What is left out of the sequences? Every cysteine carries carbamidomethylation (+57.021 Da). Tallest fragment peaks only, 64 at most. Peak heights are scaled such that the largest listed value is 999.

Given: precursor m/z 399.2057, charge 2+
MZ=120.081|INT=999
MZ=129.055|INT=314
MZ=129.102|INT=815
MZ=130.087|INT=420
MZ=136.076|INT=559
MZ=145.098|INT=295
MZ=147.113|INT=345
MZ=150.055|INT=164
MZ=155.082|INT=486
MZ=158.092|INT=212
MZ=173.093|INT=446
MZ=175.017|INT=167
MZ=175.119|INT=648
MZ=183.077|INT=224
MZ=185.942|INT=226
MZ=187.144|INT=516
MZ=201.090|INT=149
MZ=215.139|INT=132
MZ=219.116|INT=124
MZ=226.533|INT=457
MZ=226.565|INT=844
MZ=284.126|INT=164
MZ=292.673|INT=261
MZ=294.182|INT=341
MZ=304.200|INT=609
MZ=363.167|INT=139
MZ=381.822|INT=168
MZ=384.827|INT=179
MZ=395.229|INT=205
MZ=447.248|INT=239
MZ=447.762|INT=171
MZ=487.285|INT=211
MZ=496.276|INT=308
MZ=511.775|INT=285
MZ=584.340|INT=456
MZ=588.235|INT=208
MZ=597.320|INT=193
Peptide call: EATTTFK (99%)
Modifications: none
Chemical formula: C35H56N8O13
Theoretical neutral mass: 796.3967 Da
Explained intensity: 36%
Cleavages seen: 5 of 6
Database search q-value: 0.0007
Protein: Metalloprotease (FOMPIDRAFT_159018, S8FVW8)
Protein positions: 666-672
Order taken from the database: E1-A2
Interpreted peaks: 147.113 y1; 294.182 y2; 395.229 y3; 496.276 y4; 597.320 y5; 201.090 b2; 129.102 y1-H2O; 130.087 y1-NH3; 183.077 b2-H2O; 284.126 b3-H2O; 173.093 a2; 120.081 Imm-F

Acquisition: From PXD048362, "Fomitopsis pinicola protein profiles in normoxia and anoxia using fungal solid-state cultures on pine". This sample is of Fomitopsis pinicola origin. Proteolysis: trypsin. Acquired on Orbitrap Exploris 480.